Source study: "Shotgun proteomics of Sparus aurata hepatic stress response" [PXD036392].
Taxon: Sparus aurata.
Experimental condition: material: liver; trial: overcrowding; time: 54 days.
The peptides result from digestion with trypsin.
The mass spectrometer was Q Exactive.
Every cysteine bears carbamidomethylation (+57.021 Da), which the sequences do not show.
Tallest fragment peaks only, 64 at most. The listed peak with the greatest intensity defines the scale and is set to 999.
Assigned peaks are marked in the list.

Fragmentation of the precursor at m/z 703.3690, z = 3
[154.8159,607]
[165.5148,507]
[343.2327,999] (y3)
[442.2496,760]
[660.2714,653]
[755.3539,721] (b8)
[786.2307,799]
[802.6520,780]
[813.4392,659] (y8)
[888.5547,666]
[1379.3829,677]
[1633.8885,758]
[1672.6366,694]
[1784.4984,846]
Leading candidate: VGDTVDAPVGPSSIAAQEAPVK
ID confidence: 0.60
Observed mass: 2107.085 Da